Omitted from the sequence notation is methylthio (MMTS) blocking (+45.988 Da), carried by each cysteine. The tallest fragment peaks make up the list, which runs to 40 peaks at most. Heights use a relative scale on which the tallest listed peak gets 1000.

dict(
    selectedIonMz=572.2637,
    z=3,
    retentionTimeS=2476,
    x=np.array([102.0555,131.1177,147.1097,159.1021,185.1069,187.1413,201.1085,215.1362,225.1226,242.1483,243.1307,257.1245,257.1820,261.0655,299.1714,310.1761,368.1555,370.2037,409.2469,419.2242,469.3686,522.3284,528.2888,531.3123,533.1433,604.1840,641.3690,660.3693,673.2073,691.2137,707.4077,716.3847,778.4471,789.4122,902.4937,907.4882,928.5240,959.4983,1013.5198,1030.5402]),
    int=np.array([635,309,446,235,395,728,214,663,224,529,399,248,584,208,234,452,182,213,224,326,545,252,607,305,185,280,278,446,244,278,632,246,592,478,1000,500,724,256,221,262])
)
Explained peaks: y2 (310.1761) | y3 (409.2469) | y4 (522.3284) | y6 (707.4077) | y7 (778.4471) | y8 (907.4882) | b5-H2O (533.1433) | b6-H2O (604.1840) | b7-H2O (691.2137) | a1 (102.0555) | internal AGQ (257.1245) | internal GQL (299.1714)
Putative IDs:
- ECGSQASVEAGQLVYK [strong]
Modified residues: only the fixed ones
Formula: C71H115N19O26S2
Mass error: -0.5 ppm
Intensity explained: 29%
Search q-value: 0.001
Precursor neutral mass: 1713.769 Da

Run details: The sample is from Acipenser baerii. Egg proteins extracted in urea/CHAPS lysis buffer; FASP digestion with TCEP/MMTS and trypsin; Evosep One 88 min gradient on C18 AQ column; Orbitrap Exploris 480 data-dependent acquisition, top 40, HCD NCE 30%. Digestion: trypsin. Mass spectrometer used: Orbitrap Exploris 480.